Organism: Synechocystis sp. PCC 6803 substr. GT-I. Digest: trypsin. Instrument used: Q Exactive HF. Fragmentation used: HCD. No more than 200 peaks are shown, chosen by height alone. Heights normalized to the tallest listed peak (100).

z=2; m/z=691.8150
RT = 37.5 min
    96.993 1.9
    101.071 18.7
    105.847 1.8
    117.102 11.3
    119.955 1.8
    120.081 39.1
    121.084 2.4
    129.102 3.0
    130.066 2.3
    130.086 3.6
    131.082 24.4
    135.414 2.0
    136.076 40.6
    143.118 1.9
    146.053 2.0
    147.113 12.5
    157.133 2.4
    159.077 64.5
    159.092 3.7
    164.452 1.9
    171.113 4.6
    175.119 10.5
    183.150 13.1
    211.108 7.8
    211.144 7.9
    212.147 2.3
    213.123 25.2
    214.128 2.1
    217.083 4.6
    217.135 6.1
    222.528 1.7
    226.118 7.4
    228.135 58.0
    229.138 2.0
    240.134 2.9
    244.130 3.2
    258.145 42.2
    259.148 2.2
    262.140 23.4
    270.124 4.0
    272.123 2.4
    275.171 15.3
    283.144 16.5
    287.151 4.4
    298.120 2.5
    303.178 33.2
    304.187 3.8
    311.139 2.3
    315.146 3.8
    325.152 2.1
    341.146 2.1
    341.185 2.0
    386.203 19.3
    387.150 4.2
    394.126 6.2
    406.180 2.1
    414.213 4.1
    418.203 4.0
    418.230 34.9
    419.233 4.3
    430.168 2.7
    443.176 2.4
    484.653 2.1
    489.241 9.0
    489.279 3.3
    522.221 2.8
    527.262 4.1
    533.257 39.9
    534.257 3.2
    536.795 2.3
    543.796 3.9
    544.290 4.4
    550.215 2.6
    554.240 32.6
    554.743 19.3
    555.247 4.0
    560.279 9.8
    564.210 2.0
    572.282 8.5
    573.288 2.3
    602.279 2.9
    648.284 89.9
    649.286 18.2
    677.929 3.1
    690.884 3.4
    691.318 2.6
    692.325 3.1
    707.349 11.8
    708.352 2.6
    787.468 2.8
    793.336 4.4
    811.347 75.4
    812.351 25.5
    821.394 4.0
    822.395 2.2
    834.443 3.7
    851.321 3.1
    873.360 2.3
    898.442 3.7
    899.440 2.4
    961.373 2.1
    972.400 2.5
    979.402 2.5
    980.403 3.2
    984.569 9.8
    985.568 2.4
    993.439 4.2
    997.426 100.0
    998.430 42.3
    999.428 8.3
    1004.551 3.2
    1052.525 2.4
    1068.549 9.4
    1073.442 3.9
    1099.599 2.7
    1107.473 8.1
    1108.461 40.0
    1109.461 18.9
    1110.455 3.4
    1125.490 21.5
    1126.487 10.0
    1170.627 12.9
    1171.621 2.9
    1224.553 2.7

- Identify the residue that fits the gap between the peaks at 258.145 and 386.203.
  The separation is 128.058, consistent with glutamine (Q) at residue mass 128.059.

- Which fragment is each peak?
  {"147.113": "y1 +K", "262.140": "y2 +D", "418.230": "y4 +GV", "533.257": "y5 +D", "648.284": "y6 +N[Deamidated]", "811.347": "y7 +Y", "406.180": "y7^2", "997.426": "y8 +W", "1125.490": "y9 +Q", "1224.553": "y10 +V", "159.077": "b2 +SA", "258.145": "b3 +V", "386.203": "b4 +Q", "572.282": "b5 +W", "129.102": "y1-H2O", "130.086": "y1-NH3", "244.130": "y2-H2O", "793.336": "y7-H2O", "980.403": "y8-NH3", "1107.473": "y9-H2O", "1108.461": "y9-NH3", "554.240": "y9-H2O^2", "240.134": "b3-H2O", "131.082": "a2", "544.290": "a5", "143.118": "internal-AV-CO", "171.113": "internal-AV", "228.135": "internal-VQ", "272.123": "internal-DGV", "287.151": "internal-QW-CO", "315.146": "internal-QW", "387.150": "internal-N[Deamidated]DGV", "394.126": "internal-YN[Deamidated]D", "414.213": "internal-VQW", "101.071": "Imm-Q", "136.076": "Imm-Y", "159.092": "Imm-W", "229.138": "internal-VQ isotope", "259.148": "b3 isotope", "419.233": "y4 isotope", "534.257": "y5 isotope", "554.743": "y9-H2O^2 isotope", "555.247": "y9-H2O^2 2nd isotope", "573.288": "b5 isotope", "649.286": "y6 isotope", "812.351": "y7 isotope", "998.430": "y8 isotope", "999.428": "y8 2nd isotope", "1109.461": "y9-NH3 isotope", "1110.455": "y9-NH3 2nd isotope", "1126.487": "y9 isotope"}

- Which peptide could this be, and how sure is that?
  1) SAVQWYN[Deamidated]DGVDK | secure, 99%

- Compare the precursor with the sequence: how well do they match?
  Since the calculated m/z is 691.8148, the error works out to +0.3 ppm.